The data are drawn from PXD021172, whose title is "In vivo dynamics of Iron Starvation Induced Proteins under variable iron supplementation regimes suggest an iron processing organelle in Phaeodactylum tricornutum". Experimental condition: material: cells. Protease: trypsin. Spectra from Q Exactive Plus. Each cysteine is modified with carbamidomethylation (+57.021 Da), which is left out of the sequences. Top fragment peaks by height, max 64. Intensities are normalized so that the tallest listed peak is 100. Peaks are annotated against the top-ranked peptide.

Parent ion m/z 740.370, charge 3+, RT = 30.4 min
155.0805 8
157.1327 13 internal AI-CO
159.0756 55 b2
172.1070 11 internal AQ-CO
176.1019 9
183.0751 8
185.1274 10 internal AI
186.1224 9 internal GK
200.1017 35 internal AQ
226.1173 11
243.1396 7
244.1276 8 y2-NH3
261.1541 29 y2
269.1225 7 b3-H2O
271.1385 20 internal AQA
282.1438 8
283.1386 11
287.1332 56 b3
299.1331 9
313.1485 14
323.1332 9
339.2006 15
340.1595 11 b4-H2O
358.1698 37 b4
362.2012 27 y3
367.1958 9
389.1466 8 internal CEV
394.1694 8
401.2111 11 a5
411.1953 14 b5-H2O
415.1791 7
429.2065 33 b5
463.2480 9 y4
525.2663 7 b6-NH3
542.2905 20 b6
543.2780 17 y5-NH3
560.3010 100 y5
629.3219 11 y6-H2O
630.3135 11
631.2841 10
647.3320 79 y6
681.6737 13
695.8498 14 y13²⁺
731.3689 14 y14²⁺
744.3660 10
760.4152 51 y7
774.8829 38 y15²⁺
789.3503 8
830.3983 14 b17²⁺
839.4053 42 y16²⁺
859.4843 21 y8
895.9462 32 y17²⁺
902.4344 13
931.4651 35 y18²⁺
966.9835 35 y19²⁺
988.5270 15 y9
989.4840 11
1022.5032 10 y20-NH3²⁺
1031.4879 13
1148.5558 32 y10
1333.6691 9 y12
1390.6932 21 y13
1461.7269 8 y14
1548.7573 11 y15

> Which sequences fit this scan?
SAQAAIESAGGKCEVLSPTTNK (prob. 0.99)

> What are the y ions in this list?
y2, y3, y4, y5, y6, y7, y8, y9, y10, y12, y13, y14, y15, y16, y17, y18 and y19.

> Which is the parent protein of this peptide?
Large ribosomal subunit protein uL15/eL18 domain-containing protein (PTTT1_LOCUS48190, A0A8J9X6P0), residues 141 to 162.